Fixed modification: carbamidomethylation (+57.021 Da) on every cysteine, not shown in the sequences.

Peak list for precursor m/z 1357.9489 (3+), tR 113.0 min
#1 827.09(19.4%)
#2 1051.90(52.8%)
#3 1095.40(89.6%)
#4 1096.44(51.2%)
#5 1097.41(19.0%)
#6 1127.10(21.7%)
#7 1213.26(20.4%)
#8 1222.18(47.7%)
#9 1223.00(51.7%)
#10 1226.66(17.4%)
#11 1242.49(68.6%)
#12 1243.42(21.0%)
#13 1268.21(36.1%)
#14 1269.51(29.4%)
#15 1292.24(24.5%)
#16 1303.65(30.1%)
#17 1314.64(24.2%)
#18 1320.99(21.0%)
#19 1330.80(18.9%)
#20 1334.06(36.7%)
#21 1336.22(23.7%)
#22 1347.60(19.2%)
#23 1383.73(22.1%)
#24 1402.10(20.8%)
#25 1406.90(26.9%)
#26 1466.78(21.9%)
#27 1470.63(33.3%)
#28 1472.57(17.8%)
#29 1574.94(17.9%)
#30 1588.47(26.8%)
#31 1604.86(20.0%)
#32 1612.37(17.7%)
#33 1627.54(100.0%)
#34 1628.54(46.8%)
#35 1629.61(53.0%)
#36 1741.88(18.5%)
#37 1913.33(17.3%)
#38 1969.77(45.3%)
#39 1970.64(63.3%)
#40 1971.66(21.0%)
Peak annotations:
mz,ion
1095.40,y9
1242.49,y10 +F
1470.63,y12 +ID
1051.90,y19²⁺
1223.00,y22²⁺ +NEV
1402.10,y25²⁺ +DMI
827.09,b8
1383.73,b13
1627.54,b15 +MI
1741.88,b16 +N
1969.77,b18 +EV
1222.18,b23²⁺
1913.33,b35²⁺
1127.10,b21-H2O²⁺
1292.24,b25-H2O²⁺
1096.44,y9 iso1
1243.42,y10 iso1
1970.64,b18 iso1
Best candidate: SLGQNPTEAELQDMINEVDADGN(deam)GTIDFPEFLTMMAR at M+1
P(correct): 80%
Runners-up: SLGQNPTEAELQDMIN(deam)EVDADGNGTIDFPEFLTMMAR at M+1, 5%

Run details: The sample was digested using trypsin. For these spectra the fragmentation method was CID. MS2 resolution: low (0.5 m/z tolerance).